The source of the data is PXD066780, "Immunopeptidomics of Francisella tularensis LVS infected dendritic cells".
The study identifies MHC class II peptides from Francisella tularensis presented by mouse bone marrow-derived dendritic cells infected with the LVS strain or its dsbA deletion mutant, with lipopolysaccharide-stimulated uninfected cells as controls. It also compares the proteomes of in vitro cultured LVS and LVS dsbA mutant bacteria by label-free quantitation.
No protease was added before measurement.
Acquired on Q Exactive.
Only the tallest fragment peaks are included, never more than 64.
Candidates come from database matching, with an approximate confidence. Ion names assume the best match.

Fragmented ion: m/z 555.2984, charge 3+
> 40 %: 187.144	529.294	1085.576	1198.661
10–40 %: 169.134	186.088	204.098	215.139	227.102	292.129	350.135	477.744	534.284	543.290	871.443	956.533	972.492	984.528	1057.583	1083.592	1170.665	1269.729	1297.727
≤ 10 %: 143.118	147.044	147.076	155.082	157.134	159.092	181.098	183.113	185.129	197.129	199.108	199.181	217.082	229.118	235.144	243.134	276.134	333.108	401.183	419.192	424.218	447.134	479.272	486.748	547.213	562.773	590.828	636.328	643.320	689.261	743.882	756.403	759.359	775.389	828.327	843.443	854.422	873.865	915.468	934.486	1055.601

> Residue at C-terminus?
G (glycine).

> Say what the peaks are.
{"int(GP)": 155.082, "y2-H2O": 186.088, "a2": 187.144, "b2-H2O": 197.129, "y2": 204.098, "b2": 215.139, "int(IE)": 243.134, "int(YQ)": 292.129, "y3-NH3": 350.135, "b9-H2O²⁺": 477.744, "b9²⁺": 486.748, "b10-H2O²⁺": 534.284, "b10²⁺": 543.290, "b11-H2O²⁺": 590.828, "b8": 915.468, "b9": 972.492, "a10": 1057.583, "b10": 1085.576, "a11": 1170.665, "b11": 1198.661, "a12": 1269.729, "b12": 1297.727}

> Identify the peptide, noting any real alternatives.
TIEFRGPNGLLVYQG
Confidence: high, 99%

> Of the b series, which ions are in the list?
b2, b8, b9, b10, b11 and b12.

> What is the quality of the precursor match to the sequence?
The expected m/z is 555.2983, making the error +0.2 ppm.

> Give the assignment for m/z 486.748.
At m/z 486.748: b9²⁺, corresponding to the first 9 residues (TIEFRGPNG), charge 2+.

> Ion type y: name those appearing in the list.
y2.